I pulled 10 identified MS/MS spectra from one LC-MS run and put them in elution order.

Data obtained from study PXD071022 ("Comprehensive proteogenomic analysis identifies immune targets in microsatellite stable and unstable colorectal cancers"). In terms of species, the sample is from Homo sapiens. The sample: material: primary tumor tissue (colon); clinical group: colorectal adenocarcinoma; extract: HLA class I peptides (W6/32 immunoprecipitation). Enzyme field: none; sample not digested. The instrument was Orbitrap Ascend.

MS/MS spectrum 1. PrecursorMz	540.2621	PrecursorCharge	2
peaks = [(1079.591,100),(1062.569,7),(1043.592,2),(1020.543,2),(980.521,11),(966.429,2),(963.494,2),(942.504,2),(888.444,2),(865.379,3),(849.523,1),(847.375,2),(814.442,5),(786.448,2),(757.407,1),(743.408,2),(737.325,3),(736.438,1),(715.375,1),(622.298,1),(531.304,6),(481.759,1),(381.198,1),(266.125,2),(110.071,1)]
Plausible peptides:
  LTQDMSTQR, highly likely, 90%
Share of listed intensity explained: 7%
Peak assignments: y5 at 622.298 | y6 +D at 737.325 | y7 +Q at 865.379 | y8 +T at 966.429 | y7-H2O at 847.375

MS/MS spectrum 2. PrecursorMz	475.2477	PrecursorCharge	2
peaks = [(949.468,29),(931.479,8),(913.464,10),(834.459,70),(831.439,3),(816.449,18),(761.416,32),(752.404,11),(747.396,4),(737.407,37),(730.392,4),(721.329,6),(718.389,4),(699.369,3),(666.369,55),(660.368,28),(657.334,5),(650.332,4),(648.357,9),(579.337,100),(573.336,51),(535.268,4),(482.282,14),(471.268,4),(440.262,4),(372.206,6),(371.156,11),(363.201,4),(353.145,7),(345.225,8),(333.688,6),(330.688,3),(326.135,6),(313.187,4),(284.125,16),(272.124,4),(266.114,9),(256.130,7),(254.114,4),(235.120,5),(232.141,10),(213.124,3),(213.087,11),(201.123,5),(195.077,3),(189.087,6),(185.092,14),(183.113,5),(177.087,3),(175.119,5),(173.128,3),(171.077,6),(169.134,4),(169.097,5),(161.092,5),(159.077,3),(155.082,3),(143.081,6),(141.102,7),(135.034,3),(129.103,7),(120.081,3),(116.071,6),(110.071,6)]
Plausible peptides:
  DPASPHIGR, almost certain, 99%
Share of listed intensity explained: 58%
Peak assignments: y1 +R at 175.119 | y2 +G at 232.141 | y3 +I at 345.225 | y4 +H at 482.282 | y5 +P at 579.337 | y6 +S at 666.369 | y6²⁺ at 333.688 | y7 +A at 737.407 | y8 +P at 834.459 | b2 +DP at 213.087 | b3 +A at 284.125 | b4 +S at 371.156 | y6-H2O at 648.357 | y8-H2O at 816.449 | b2-H2O at 195.077 | b3-H2O at 266.114 | b4-H2O at 353.145 | a2 at 185.092 | a3 at 256.130 | int PA-CO at 141.102 | int AS at 159.077 | int PA at 169.097 | int PH at 235.120 | Imm-H at 110.071

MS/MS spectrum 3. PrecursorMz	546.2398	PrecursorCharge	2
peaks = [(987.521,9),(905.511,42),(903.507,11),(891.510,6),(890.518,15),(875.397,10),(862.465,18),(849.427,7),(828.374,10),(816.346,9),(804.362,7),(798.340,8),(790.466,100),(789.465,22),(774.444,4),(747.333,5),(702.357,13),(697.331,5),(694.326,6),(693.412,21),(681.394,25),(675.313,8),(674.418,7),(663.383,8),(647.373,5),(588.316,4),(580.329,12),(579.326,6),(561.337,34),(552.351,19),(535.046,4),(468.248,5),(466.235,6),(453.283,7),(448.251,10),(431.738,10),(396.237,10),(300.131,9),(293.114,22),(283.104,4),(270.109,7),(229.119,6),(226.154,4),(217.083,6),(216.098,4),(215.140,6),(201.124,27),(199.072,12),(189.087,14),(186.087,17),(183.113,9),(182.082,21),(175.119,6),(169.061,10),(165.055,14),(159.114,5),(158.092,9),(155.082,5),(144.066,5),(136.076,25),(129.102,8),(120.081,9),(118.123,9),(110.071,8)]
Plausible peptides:
  DTAEAKMYY, highly likely, 90%
Share of listed intensity explained: 15%
Peak assignments: y1 +Y at 182.082 | y5 at 675.313 | y6 +E at 804.362 | y7 +A at 875.397 | b2 +DT at 217.083 | b7 at 747.333 | b2-H2O at 199.072 | b3-H2O at 270.109 | a2 at 189.087 | Imm-Y at 136.076
Probably mixed in: NANPLIYQR (2+), giving y1 at 175.119 | b2 at 186.087 | b3 at 300.131 | y4 at 579.326 | y6 at 789.465 | y7 at 903.507

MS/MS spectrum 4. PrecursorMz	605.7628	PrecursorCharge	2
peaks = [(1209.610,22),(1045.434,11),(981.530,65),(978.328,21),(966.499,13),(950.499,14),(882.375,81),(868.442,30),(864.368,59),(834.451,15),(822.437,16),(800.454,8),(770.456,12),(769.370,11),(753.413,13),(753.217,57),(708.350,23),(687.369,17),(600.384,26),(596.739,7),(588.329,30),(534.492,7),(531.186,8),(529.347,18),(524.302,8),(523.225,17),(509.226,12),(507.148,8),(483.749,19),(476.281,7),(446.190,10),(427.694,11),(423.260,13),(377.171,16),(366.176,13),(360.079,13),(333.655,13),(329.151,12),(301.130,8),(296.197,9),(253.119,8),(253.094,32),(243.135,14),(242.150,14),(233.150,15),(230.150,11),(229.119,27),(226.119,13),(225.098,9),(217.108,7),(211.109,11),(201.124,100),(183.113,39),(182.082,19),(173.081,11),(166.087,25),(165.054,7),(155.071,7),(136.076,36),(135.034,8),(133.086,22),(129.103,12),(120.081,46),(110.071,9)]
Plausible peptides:
  DHIYHSEYF, almost certain, 99%
Share of listed intensity explained: 30%
Peak assignments: y1 +F at 166.087 | y2 +Y at 329.151 | b2 +DH at 253.094 | b3 +I at 366.176 | b5²⁺ +YH at 333.655 | b6²⁺ +S at 377.171 | b7 +E at 882.375 | b8 +Y at 1045.434 | b8²⁺ at 523.225 | b7-H2O at 864.368 | a2 at 225.098 | Imm-H at 110.071 | Imm-F at 120.081 | Imm-Y at 136.076
Probably mixed in: EVIDTQTKLY (2+), giving y1 at 182.082 | b2 at 229.119 | y3 at 423.260 | y6 at 753.413 | y7 at 868.442 | y8 at 981.530

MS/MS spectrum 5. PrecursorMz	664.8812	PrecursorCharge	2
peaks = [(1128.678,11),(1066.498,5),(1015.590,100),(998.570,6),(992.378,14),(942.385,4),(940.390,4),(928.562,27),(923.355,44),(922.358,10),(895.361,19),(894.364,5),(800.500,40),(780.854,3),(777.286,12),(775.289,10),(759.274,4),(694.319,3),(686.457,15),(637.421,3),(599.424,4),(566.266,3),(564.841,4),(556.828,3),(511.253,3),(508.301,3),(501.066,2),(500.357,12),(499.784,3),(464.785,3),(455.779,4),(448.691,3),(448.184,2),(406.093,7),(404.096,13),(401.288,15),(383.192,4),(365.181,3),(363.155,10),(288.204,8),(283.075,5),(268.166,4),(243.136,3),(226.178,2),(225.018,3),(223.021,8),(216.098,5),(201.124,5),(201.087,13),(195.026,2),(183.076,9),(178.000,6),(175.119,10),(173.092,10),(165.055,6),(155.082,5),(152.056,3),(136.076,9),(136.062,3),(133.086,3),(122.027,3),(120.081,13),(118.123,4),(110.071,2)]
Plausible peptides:
  EAISQNSVVIIR, almost certain, 99%
Share of listed intensity explained: 54%
Peak assignments: y1 +R at 175.119 | y2 +I at 288.204 | y3 +I at 401.288 | y4 +V at 500.357 | y5 +V at 599.424 | y6 +S at 686.457 | y7 +N at 800.500 | y8 +Q at 928.562 | y8²⁺ at 464.785 | y9 +S at 1015.590 | y9²⁺ at 508.301 | y10 +I at 1128.678 | y10²⁺ at 564.841 | b2 +EA at 201.087 | y8-H2O²⁺ at 455.779 | y9-NH3 at 998.570 | y9-NH3²⁺ at 499.784 | b2-H2O at 183.076 | b4-H2O at 383.192 | b5-H2O at 511.253 | a2 at 173.092 | int IS at 201.124 | int SQ at 216.098

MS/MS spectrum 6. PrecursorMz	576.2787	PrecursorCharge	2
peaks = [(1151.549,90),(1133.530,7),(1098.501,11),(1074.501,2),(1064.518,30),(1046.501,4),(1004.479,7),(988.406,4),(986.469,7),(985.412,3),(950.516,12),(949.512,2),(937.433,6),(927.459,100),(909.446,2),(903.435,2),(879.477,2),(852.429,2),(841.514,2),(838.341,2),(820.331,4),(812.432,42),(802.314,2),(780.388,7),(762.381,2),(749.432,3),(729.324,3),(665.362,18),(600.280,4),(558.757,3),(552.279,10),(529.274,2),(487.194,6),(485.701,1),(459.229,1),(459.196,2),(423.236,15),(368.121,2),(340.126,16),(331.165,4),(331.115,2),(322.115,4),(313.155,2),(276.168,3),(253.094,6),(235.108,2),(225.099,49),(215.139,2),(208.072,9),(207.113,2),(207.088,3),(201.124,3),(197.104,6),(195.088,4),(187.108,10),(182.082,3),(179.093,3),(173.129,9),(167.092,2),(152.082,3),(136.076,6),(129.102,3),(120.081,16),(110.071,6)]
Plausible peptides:
  SHDFLETRF, almost certain, 99%
Share of listed intensity explained: 73%
Peak assignments: y3 +TRF at 423.236 | y4 +E at 552.279 | y5 +L at 665.362 | y6 +F at 812.432 | y7 +D at 927.459 | y8 +H at 1064.518 | b2 +SH at 225.099 | b3 +D at 340.126 | b4 +F at 487.194 | b5 +L at 600.280 | b6 +E at 729.324 | b8 +TR at 986.469 | y7-H2O at 909.446 | y8-H2O at 1046.501 | b2-H2O at 207.088 | b3-H2O at 322.115 | a2 at 197.104 | a4 at 459.196 | parent at 1151.549 | int HD at 253.094 | Imm-H at 110.071 | Imm-F at 120.081

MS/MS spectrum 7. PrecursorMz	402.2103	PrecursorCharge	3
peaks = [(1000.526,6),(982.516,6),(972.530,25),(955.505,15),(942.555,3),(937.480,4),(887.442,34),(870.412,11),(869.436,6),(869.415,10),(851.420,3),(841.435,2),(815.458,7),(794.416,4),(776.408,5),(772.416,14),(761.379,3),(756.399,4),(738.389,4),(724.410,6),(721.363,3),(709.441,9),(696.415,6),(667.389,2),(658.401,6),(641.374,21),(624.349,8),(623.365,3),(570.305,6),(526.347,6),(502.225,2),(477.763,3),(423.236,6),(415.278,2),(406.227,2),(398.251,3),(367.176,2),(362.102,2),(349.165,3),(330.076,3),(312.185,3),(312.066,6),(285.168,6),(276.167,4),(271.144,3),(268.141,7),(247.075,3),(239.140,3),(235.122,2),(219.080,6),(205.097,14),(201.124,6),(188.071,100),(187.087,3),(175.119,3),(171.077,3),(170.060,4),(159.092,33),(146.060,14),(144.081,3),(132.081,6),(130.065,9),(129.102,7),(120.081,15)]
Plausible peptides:
  QRIKDMDLW, almost certain, 99%
Share of listed intensity explained: 40%
Peak assignments: y1 +W at 205.097 | b2 +QR at 285.168 | b3 +I at 398.251 | b4 +K at 526.347 | b5 +D at 641.374 | b6 +M at 772.416 | b7 +D at 887.442 | b8 +L at 1000.526 | y1-H2O at 187.087 | b2-NH3 at 268.141 | b5-H2O at 623.365 | b5-NH3 at 624.349 | b5-H2O²⁺ at 312.185 | b7-H2O at 869.436 | b7-NH3 at 870.412 | b8-H2O at 982.516 | a8 at 972.530 | int DMD at 362.102 | Imm-W at 159.092

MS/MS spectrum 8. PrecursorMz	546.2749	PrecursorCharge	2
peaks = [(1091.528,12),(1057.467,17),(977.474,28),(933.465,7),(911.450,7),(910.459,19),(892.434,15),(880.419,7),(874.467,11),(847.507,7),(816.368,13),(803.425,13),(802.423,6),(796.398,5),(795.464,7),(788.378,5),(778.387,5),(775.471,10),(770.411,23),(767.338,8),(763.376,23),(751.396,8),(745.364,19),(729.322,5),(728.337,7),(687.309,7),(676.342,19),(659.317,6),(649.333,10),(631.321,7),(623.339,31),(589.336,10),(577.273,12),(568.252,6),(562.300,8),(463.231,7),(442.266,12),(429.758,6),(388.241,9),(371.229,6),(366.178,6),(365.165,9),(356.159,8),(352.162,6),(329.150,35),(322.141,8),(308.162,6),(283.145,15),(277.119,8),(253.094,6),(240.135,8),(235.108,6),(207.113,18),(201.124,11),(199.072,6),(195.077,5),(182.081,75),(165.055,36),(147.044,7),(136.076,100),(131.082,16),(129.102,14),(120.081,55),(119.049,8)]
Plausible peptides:
  SAYFAEKLY, almost certain, 99%
Share of listed intensity explained: 38%
Peak assignments: y1 +Y at 182.081 | y5 at 623.339 | y6 +F at 770.411 | y7 +Y at 933.465 | b3 +SAY at 322.141 | b8 at 910.459 | a2 at 131.082 | int EKL at 371.229 | int AEKL at 442.266 | Imm-F at 120.081 | Imm-Y at 136.076
Probably mixed in: NPIDHVSFY (2+), giving y2 at 329.150 | b5 at 577.273 | b6 at 676.342 | b7 at 763.376 | y6 at 767.338 | y7 at 880.419 | y8 at 977.474

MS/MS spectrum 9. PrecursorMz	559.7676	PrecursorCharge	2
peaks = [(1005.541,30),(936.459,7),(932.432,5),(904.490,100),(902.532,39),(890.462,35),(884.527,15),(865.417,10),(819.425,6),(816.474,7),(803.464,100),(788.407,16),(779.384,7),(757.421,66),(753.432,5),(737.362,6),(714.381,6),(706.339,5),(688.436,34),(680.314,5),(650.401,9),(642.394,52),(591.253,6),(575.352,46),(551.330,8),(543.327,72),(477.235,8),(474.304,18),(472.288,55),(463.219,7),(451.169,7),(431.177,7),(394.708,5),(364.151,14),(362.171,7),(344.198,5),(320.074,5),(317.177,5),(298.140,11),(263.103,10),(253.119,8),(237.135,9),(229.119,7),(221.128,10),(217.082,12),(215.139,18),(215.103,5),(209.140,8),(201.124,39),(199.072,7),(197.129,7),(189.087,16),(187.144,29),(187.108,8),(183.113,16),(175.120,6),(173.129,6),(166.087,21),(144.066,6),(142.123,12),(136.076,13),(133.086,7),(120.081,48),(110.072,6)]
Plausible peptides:
  WHQLDVSSF, highly likely, 90%
Share of listed intensity explained: 8%
Peak assignments: y1 +F at 166.087 | y2 +S at 253.119 | b5 at 680.314 | b6 +V at 779.384 | Imm-H at 110.072 | Imm-F at 120.081
Probably mixed in: DTVDLTSVLR (2+), giving y1 at 175.120 | b2 at 217.082 | b4 at 431.177 | y4 at 474.304 | y5 at 575.352 | y6 at 688.436 | y7 at 803.464 | y8 at 902.532

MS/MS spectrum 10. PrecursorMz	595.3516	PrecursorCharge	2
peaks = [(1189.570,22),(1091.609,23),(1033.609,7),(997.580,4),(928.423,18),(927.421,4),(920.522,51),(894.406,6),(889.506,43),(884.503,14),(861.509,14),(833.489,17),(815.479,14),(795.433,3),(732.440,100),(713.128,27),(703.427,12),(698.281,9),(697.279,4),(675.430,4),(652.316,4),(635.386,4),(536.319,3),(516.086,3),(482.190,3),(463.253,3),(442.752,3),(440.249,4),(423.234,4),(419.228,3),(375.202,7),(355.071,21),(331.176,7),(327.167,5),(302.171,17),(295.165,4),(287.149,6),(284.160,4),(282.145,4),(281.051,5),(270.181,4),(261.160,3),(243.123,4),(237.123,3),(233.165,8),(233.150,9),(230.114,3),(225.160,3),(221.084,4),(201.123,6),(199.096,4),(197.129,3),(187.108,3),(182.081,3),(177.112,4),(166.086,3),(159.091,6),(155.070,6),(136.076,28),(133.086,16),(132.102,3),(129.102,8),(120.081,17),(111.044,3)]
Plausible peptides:
  GVISTPVIRTF, almost certain, 99%
Share of listed intensity explained: 39%
Peak assignments: y1 +F at 166.086 | y3 +RT at 423.234 | y4 +I at 536.319 | y5 +V at 635.386 | y6 +P at 732.440 | y7 +T at 833.489 | y8 +S at 920.522 | y9 +I at 1033.609 | b3 +GVI at 270.181 | y7-H2O at 815.479 | b5-H2O at 440.249 | a2 at 129.102 | int IST-H2O at 284.160 | int IST at 302.171 | Imm-F at 120.081